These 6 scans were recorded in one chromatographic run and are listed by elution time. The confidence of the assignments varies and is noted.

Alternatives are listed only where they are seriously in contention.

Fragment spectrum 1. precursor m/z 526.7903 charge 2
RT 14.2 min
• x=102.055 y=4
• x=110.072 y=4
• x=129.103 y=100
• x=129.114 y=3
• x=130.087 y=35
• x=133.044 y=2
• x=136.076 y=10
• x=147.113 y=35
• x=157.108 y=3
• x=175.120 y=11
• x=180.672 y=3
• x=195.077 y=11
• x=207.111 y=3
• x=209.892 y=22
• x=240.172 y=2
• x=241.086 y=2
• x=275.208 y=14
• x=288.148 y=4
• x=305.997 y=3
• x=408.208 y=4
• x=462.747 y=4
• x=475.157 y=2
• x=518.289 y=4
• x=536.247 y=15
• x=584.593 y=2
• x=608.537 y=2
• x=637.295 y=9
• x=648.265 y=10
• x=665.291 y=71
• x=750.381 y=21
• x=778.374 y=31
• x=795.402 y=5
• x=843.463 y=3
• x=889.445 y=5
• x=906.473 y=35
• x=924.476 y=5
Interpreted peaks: y1 = 147.113, y2 = 275.208, b4 = 536.247, b5 = 665.291, b6 = 778.374, b7 = 906.473, y1-18 = 129.103, y1-17 = 130.087, b5-17 = 648.265, b7-17 = 889.445, a1 = 129.114, a5 = 637.295, a6 = 750.381, imm(E) = 102.055, imm(Y) = 136.076
Peptide candidates:
#1 RSYEEIKK, probability 0.95

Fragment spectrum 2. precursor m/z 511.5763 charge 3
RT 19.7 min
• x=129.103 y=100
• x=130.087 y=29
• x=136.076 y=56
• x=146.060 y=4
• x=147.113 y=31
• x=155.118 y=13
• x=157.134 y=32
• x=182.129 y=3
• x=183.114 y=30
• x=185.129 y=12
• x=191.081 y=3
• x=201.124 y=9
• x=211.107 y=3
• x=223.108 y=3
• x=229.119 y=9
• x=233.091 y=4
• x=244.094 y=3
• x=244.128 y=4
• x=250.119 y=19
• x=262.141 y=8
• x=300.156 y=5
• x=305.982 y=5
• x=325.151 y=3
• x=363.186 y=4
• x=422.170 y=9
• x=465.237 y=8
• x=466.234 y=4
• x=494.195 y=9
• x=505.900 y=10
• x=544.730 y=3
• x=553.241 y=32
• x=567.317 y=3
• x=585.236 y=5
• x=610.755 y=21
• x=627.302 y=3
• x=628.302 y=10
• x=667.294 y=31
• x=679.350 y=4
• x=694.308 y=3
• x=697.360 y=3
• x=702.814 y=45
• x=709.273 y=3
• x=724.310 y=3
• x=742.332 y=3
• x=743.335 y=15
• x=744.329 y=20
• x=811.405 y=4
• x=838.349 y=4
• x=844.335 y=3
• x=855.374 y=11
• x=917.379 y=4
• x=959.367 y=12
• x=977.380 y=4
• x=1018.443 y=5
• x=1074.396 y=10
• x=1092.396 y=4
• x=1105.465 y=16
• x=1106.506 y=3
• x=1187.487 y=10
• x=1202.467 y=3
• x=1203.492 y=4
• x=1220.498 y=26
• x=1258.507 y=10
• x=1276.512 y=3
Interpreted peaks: y1 = 147.113, y2 = 262.141, y3 = 422.170, y4 = 585.236, y6 = 855.374, y7 = 1018.443, y8 = 1105.465, y8^2 = 553.241, y9 = 1220.498, y9^2 = 610.755, y10^2 = 667.294, y11^2 = 702.814, y1-18 = 129.103, y1-17 = 130.087, y2-18 = 244.128, y5-17 = 724.310, y6-17 = 838.349, y8-17^2 = 544.730, y9-17 = 1203.492, y11-17^2 = 694.308, b2-18 = 182.129, b2-17 = 183.114, b8-17^2 = 466.234, prec-17^3 = 505.900, int AL-28 = 157.134, int AL = 185.129, int LD-28 = 201.124, int LD = 229.119, int ALD = 300.156, imm(Y) = 136.076
Peptide candidates:
#1 KALDSYNRYC[Carbamidomethyl]DK, probability 0.99

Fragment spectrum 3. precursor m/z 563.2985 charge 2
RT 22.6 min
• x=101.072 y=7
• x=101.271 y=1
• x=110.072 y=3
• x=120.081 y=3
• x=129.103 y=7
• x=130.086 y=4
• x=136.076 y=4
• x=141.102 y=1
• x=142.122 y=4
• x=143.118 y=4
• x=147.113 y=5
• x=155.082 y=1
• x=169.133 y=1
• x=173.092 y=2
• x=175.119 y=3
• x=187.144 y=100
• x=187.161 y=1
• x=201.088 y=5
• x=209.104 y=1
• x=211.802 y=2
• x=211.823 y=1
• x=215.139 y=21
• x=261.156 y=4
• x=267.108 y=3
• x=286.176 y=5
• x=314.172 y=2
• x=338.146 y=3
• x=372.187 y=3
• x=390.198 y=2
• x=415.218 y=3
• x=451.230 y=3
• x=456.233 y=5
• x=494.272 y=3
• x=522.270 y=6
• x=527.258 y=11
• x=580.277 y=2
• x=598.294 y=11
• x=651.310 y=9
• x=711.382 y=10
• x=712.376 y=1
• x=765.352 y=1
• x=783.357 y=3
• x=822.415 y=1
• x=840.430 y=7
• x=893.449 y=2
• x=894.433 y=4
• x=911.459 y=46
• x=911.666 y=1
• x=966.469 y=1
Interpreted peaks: y1 = 147.113, y2 = 261.156, y3 = 390.198, y4 = 527.258, y5 = 598.294, y6 = 711.382, y8 = 911.459, y8^2 = 456.233, b2 = 215.139, b3 = 286.176, b4 = 415.218, y1-18 = 129.103, y1-17 = 130.086, y3-18 = 372.187, y7-18 = 822.415, y8-18 = 893.449, y8-17 = 894.433, a2 = 187.144, int AE-28 = 173.092, int AE = 201.088, int AH = 209.104, int HE = 267.108, int IAE = 314.172, int AHE = 338.146, int EIAH = 451.230, imm(H) = 110.072
Peptide candidates:
#1 TIAEIAHENK, probability 0.99

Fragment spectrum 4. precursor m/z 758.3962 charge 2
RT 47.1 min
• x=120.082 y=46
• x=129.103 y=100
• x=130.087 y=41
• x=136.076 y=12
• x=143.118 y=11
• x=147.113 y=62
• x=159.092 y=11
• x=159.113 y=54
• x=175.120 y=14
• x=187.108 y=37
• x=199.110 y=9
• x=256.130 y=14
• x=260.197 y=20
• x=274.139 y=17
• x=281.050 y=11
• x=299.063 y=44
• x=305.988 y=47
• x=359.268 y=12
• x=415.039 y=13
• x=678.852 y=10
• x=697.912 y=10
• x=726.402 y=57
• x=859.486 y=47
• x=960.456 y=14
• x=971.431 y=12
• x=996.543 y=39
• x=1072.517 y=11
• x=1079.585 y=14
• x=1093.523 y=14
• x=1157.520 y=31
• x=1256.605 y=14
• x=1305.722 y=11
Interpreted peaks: y1 = 147.113, y2 = 260.197, y3 = 359.268, y8 = 859.486, y9 = 996.543, b2 = 187.108, b3 = 274.139, b11 = 1157.520, b12 = 1256.605, y1-18 = 129.103, y1-17 = 130.087, y10-64 = 1079.585, b3-18 = 256.130, b11-64 = 1093.523, a2 = 159.113
Peptide candidates:
#1 SVSVM[Oxidation]HGNLTDVIK, probability 0.99

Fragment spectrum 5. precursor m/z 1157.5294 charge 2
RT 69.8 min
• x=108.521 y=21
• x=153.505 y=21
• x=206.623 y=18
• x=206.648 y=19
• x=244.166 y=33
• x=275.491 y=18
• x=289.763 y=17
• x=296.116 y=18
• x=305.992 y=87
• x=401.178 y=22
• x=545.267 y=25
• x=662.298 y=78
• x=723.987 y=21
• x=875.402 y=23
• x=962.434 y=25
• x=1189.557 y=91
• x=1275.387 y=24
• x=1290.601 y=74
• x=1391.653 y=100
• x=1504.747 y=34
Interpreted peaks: y2 = 244.166, y6 = 662.298, y8 = 875.402, y9 = 962.434, y12 = 1189.557, y13 = 1290.601, y14 = 1391.653, y15 = 1504.747
Peptide candidates:
#1 MMTEM[Oxidation]GLLTTGGLSNVSNGC[Carbamidomethyl]PK, probability 0.45
#2 MM[Oxidation]TEMGLLTTGGLSNVSNGC[Carbamidomethyl]PK, probability 0.30
#3 M[Oxidation]MTEMGLLTTGGLSNVSNGC[Carbamidomethyl]PK, probability 0.15

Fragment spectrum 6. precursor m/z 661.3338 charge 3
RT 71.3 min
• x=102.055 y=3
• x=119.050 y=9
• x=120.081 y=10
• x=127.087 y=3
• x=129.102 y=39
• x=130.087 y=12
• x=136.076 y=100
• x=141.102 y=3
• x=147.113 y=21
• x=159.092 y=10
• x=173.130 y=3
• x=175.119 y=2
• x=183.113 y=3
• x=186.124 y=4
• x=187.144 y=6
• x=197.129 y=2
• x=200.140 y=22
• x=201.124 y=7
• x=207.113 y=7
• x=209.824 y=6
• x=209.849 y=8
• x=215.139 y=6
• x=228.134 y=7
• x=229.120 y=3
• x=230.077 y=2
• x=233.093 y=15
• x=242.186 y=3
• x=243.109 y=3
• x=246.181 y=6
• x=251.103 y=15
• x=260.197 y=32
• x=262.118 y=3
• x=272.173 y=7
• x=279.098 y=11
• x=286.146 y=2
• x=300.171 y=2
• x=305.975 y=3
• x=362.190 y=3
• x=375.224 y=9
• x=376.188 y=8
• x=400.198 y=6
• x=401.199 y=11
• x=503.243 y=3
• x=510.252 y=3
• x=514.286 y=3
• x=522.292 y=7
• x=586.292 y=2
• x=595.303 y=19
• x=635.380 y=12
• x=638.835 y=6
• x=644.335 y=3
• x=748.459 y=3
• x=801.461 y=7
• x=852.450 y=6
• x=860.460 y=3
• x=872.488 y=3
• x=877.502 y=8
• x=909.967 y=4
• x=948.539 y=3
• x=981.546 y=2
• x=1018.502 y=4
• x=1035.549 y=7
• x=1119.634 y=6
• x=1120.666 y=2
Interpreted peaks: y1 = 147.113, y2 = 260.197, y3 = 375.224, y4 = 522.292, y5 = 635.380, y6 = 748.459, y7 = 877.502, y9 = 1119.634, y14^2 = 852.450, y15^2 = 909.967, b2 = 279.098, y1-18 = 129.102, y1-17 = 130.087, y2-18 = 242.186, a2 = 251.103, int NI-28 = 200.140, int DI-28 = 201.124, int NI = 228.134, int DI = 229.120, int DN = 230.077, int NQ = 243.109, int LFD = 376.188, imm(E) = 102.055, imm(F) = 120.081, imm(Y) = 136.076
Peptide candidates:
#1 YDNQDNINKEILFDIK, probability 0.99

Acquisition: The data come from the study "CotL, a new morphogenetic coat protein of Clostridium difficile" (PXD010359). The origin of the sample is Clostridioides difficile 630. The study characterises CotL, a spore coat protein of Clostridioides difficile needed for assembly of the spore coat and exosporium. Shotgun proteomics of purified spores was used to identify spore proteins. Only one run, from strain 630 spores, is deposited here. For digestion, trypsin was used. Spectra were recorded on Q Exactive HF using HCD fragmentation.